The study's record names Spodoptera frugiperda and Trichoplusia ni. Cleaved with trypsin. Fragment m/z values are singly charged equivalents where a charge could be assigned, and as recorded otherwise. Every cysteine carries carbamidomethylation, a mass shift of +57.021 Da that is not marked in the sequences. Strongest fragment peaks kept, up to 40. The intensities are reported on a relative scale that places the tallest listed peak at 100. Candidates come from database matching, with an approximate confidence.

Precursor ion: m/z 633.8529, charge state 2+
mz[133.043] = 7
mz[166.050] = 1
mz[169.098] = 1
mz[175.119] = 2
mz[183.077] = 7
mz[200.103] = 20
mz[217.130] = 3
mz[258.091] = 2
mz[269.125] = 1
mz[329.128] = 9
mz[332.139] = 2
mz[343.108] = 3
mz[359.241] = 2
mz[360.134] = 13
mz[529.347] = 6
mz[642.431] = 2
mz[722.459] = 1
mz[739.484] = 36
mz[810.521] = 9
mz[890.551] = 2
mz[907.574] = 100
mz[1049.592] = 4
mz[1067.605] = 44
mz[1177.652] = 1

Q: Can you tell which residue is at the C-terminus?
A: R, that is, arginine.

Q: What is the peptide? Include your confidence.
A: AQCPAPIGLALR
Conf.: confident, 99%
Competing matches: none

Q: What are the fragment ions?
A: 133.043 = immonium C(cam), 169.098 = internal PA, 175.119 = y1, 183.077 = b2-NH3, 200.103 = b2, 258.091 = internal CP, 329.128 = internal CPA, 332.139 = a3, 343.108 = b3-NH3, 359.241 = y3, 360.134 = b3, 529.347 = y5, 642.431 = y6, 722.459 = y7-NH3, 739.484 = y7, 810.521 = y8, 890.551 = y9-NH3, 907.574 = y9, 1067.605 = y10